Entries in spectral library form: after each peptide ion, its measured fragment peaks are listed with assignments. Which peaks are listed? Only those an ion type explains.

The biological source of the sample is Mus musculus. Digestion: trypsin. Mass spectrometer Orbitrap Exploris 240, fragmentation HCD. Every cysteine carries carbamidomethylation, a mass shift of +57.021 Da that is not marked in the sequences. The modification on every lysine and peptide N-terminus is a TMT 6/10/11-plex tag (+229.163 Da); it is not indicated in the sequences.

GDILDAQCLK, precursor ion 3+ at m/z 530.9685
    133.04; 11 <imm. C(cam)>
    230.17; 84 <whole tag>
    376.28; 100 <y1>
    402.22; 23 <b2>
    416.23; 6 <y5-NH3 2+>
    487.31; 8 <a3>
    489.36; 38 <y2>
    515.30; 42 <b3>
    628.39; 20 <b4>
    649.39; 29 <y3>
    743.41; 66 <b5>
    760.42; 10 <y4-NH3>
    814.45; 14 <b6>
    914.51; 4 <a7>
    942.51; 7 <b7>
Confidence: confident, 99%

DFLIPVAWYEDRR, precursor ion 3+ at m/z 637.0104
    112.09; 7 <imm. R-NH3>
    120.08; 55 <imm. F>
    136.08; 29 <imm. Y>
    158.09; 6 <y1-NH3>
    159.09; 33 <imm. W>
    166.11; 45 <y2 2+>
    175.12; 45 <y1>
    223.63; 6 <y3 2+>
    230.17; 100 <whole tag>
    268.17; 9 <internal-PVA>
    313.21; 7 <y2-H2O>
    314.19; 6 <y2-NH3>
    331.22; 14 <y2>
    345.20; 17 <b1>
    462.72; 6 <y6 2+>
    464.27; 5 <a2>
    492.27; 39 <b2>
    577.36; 15 <a3>
    596.30; 14 <y9 2+>
    605.35; 87 <b3>
    690.44; 10 <a4>
    718.43; 81 <b4>
    721.33; 10 <y5-NH3>
    782.92; 5 <y12 2+>
    907.41; 8 <y6-NH3>
    978.44; 10 <y7-NH3>
    985.59; 7 <b7>
    995.46; 5 <y7>
    1173.57; 9 <y9-H2O>
    1174.57; 15 <y9-NH3>
    1191.59; 8 <y9>
Confidence: confident, 99%

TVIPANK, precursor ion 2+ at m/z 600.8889
    183.15; 5 <internal-IP-CO>
    211.14; 1 <internal-IP>
    230.17; 37 <whole tag>
    283.14; 1 <internal-PAN>
    303.22; 5 <a1>
    329.71; 1 <y4 2+>
    331.22; 21 <b1>
    376.28; 15 <y1>
    402.29; 10 <a2>
    412.27; 5 <b2-H2O>
    430.29; 45 <b2>
    490.32; 10 <y2>
    515.37; 10 <a3>
    525.36; 1 <b3-H2O>
    543.37; 41 <b3>
    561.35; 7 <y3>
    591.88; 4 <p-H2O 2+>
    592.38; 2 <p-NH3 2+>
    641.38; 2 <y4-NH3>
    658.41; 100 <y4>
    711.46; 3 <b5>
    771.49; 17 <y5>
    825.50; 2 <b6>
    870.56; 5 <y6>
Confidence: confident, 99%

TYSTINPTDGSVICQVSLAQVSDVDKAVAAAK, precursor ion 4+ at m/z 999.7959
    133.04; 5 <imm. C(cam)>
    136.08; 6 <imm. Y>
    171.11; 5 <internal-AV>
    199.11; 5 <internal-PT>
    200.10; 3 <internal-AQ>
    200.14; 3 <internal-IN-CO>
    201.12; 2 <internal-SL>
    228.13; 4 <internal-IN>
    230.17; 24 <whole tag>
    274.12; 6 <internal-IC>
    289.10; 17 <internal-CQ>
    296.12; 6 <internal-PTD-H2O>
    314.13; 8 <internal-PTD>
    371.16; 5 <internal-PTDG>
    376.28; 18 <y1>
    388.16; 7 <internal-CQV>
    402.18; 7 <internal-ICQ>
    447.31; 15 <y2>
    458.19; 4 <internal-PTDGS>
    475.20; 2 <internal-CQVS>
    494.28; 4 <b2>
    501.25; 3 <internal-VICQ>
    518.35; 16 <y3>
    557.26; 3 <internal-PTDGSV>
    558.88; 24 <y7 2+>
    581.31; 6 <b3>
    589.39; 26 <y4>
    616.39; 4 <y8 2+>
    664.35; 5 <b4-H2O>
    665.93; 16 <y9 2+>
    682.36; 20 <b4>
    688.45; 10 <y5>
    723.44; 6 <y10 2+>
    759.49; 9 <y6>
    766.95; 23 <y11 2+>
    777.43; 5 <b5-H2O>
    795.44; 43 <b5>
    816.49; 16 <y12 2+>
    871.51; 3 <y13-H2O 2+>
    872.01; 9 <y13-NH3 2+>
    880.52; 19 <y13 2+>
    909.49; 100 <b6>
    916.04; 38 <y14 2+>
    972.58; 12 <y15 2+>
    1007.09; 3 <y16-H2O 2+>
    1016.09; 40 <y16 2+>
    1065.63; 14 <y17 2+>
    1107.59; 6 <b8>
    1116.75; 6 <y7>
    1121.15; 4 <y18-NH3 2+>
    1129.66; 6 <y18 2+>
    1209.67; 11 <y19 2+>
    1222.61; 13 <b9>
    1231.78; 4 <y8>
    1266.21; 8 <y20 2+>
    1279.64; 4 <b10>
    1330.85; 3 <y9>
    1348.66; 10 <b11-H2O>
    1366.67; 11 <b11>
    1447.73; 5 <b12-H2O>
    1465.74; 12 <b12>
    1532.90; 7 <y11>
    1578.82; 9 <b13>
    1631.97; 2 <y12>
Confidence: confident, 99%

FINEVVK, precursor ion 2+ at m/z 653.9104
    120.08; 3 <imm. F>
    226.08; 2 <internal-NE-H2O>
    228.13; 3 <internal-IN>
    230.17; 100 <whole tag>
    244.09; 4 <internal-NE>
    343.16; 5 <internal-NEV>
    349.24; 23 <a1>
    357.18; 5 <internal-INE>
    376.28; 54 <y1>
    377.24; 63 <b1>
    456.24; 2 <internal-INEV>
    462.33; 11 <a2>
    475.34; 33 <y2>
    490.32; 23 <b2>
    574.41; 24 <y3>
    576.37; 3 <a3>
    604.36; 19 <b3>
    644.90; 5 <p-H2O 2+>
    645.40; 11 <p-NH3 2+>
    685.44; 5 <y4-H2O>
    703.45; 16 <y4>
    705.41; 16 <a4>
    733.41; 55 <b4>
    800.47; 4 <y5-NH3>
    804.48; 9 <a5>
    817.50; 31 <y5>
    832.48; 39 <b5>
    914.51; 2 <b6-NH3>
    930.58; 27 <y6>
Confidence: confident, 99%